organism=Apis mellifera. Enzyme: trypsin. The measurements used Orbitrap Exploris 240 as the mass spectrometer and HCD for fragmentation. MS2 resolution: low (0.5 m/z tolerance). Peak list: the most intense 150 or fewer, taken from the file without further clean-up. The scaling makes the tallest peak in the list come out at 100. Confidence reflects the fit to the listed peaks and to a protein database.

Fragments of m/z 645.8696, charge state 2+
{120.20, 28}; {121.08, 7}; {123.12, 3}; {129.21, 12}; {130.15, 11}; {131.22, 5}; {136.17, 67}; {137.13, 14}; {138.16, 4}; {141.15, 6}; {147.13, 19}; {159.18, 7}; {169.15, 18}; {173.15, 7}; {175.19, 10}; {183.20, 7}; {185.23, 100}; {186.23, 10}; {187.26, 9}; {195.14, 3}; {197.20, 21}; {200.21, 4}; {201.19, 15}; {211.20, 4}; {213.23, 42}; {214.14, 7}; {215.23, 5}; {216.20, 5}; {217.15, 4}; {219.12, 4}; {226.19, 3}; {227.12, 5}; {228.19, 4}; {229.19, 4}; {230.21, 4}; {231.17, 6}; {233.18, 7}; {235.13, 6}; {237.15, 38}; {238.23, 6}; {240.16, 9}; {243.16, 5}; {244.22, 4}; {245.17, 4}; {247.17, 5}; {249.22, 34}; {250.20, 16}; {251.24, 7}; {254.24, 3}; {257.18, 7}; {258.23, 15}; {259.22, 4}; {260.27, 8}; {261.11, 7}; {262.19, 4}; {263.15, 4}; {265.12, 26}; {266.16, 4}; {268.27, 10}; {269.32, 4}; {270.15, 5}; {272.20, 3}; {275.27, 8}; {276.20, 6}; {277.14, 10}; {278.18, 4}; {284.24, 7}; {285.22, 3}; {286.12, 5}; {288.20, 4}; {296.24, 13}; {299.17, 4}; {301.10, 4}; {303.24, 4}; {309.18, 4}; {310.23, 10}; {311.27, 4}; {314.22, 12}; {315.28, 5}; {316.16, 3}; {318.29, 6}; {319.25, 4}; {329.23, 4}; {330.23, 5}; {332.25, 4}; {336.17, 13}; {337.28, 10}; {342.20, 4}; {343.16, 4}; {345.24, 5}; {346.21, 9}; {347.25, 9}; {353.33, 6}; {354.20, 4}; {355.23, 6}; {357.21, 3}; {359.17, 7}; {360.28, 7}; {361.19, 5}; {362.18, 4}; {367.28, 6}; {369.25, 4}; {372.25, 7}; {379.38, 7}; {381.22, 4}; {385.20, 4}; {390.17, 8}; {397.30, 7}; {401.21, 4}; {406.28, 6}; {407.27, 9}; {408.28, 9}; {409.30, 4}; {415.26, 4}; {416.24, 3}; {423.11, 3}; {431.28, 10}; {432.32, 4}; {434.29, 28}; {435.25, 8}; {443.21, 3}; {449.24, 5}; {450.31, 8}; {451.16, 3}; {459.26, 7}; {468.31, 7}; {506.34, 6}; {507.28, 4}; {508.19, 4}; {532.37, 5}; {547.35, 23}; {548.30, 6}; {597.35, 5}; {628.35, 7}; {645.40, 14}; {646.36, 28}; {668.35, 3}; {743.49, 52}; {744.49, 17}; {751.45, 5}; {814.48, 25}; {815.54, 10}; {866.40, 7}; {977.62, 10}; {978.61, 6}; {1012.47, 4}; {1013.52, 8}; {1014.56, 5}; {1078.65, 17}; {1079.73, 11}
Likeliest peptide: LVTYAPVISAEK
Assignment confidence: 99%
Other contenders: none
Modified residues: none
Formula: C60H99N13O18
Calculated monoisotopic mass: 1289.7231 Da
Precursor error: +1.2 ppm
Explained intensity: 35%
Bonds covered: 8 of 11
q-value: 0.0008
Cleavage: one end was not made by the enzyme
Order taken from the database: L1-V2, P6-V7, A10-E11
Fragment matches:
mz,ion
129.21,y1-H2O
136.17,immonium Y
147.13,y1
185.23,a2
213.23,b2
258.23,y2-H2O
296.24,b3-H2O
314.22,b3
329.23,y3-H2O
330.23,y3-NH3
347.25,y3
434.29,y4
435.25,y4 iso1
459.26,b4-H2O
547.35,y5
743.49,y7
814.48,y8
815.54,y8 iso1
977.62,y9
978.61,y9 iso1
1078.65,y10
1079.73,y10 iso1